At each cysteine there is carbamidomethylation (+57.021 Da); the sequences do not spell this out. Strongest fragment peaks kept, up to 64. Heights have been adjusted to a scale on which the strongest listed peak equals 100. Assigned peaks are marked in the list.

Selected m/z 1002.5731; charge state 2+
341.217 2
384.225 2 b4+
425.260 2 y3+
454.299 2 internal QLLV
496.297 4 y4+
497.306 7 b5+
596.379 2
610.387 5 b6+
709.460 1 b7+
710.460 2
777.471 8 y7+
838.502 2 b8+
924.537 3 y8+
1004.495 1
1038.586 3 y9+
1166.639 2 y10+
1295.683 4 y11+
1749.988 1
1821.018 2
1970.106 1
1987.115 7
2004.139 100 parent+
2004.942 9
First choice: ALAQLLVEQNFPAIAIHR 0.99
Chemical formula: C92H150N26O24 | Mass error: +0.0 ppm | Backbone bonds with an ion: 10 of 17 | Observed mass: 2003.132 Da | Termini: one end was not made by the enzyme | Residues the ladder does not order: A1-Q4, P12-I14, I16-R18

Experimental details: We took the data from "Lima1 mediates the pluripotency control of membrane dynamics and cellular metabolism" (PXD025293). This one is from Mus musculus. Experimental condition: treatment: proximity-dependent biotinylation of Lima1 interactors; extract: anti-biotin antibody enrichment of biotinylated peptides. The protein sample was treated with trypsin for digestion. The measurements were made on timsTOF Pro. The peak lists were processed by MaxQuant, which moves fragments of known charge to their 1+ m/z.